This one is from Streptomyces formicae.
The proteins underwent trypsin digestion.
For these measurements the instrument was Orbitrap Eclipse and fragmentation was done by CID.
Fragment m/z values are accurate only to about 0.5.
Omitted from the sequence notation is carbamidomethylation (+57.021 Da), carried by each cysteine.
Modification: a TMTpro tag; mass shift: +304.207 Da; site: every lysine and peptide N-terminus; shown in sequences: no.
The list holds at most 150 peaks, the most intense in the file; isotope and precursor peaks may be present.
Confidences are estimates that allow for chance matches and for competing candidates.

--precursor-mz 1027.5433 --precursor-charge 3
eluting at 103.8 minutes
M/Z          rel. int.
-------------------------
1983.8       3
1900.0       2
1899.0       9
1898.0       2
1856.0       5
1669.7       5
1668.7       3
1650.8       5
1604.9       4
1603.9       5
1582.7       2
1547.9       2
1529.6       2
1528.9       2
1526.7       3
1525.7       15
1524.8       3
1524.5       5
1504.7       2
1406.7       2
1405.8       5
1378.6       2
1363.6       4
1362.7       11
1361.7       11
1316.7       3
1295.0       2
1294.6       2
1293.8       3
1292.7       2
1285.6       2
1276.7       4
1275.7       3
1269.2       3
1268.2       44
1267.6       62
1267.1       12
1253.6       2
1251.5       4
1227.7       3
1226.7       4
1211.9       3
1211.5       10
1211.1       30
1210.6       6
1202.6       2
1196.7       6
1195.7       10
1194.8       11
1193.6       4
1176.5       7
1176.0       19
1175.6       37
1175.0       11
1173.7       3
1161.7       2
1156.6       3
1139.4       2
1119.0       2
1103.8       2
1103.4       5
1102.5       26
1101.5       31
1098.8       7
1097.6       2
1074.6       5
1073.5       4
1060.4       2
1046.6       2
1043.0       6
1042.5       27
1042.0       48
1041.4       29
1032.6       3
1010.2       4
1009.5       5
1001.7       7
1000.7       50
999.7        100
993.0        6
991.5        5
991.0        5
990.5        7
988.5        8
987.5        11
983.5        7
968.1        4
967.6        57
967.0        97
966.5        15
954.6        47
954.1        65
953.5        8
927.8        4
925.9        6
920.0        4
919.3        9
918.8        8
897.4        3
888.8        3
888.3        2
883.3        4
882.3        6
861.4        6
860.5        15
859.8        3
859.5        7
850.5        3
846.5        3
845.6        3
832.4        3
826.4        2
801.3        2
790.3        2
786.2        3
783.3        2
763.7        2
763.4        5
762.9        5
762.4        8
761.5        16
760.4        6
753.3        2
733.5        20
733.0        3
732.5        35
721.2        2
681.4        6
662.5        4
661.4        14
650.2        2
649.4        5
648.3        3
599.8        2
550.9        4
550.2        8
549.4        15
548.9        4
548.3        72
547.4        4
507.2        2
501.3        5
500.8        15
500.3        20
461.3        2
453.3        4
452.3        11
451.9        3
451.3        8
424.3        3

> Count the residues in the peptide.
It contains 21 residues.

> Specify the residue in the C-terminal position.
Lysine, K.

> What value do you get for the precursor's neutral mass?
The m/z less the proton mass (1.00728), all multiplied by 3, is 3079.608 Da.

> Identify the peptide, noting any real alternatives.
FDYAWNPYYGSWQVPGIALPK (confidence 99%)

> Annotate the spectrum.
y1 +K	451.3
y2 +P	548.3
y3 +L	661.4
y4 +A	732.5
y5 +I	845.6
y7 +PG	999.7
y7 2+	500.3
y8 +V	1098.8
y9 +Q	1226.7
y13 2+	860.5
y18 2+	1176.0
b1 +F	452.3
b4 +DYA	801.3
b5 +W	987.5
b6 +N	1101.5
b8 +PY	1361.7
b9 +Y	1524.8
b11 +GS	1668.7
b14 2+ +WQV	1042.0
b17 2+ +PGI	1175.6
b18 2+ +A	1211.1
b19 2+ +L	1267.6
a1	424.3
b12-H2O 2+ or b12-NH3 2+	919.3
b1 iso1	453.3
y3 iso1	662.5
b5 iso1	988.5
y7 iso1	1000.7
b6 iso1	1102.5
y9 iso1	1227.7
b8 iso1	1362.7

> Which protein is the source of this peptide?
GH18 domain-containing protein (KY5_6635, A0A291QJM9), residues 224 to 244.

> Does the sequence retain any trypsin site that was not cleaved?
None were missed.

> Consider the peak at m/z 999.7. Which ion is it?
The annotation at m/z 999.7 is y7, which stands for the last 7 residues (PGIALPK), charge 1+.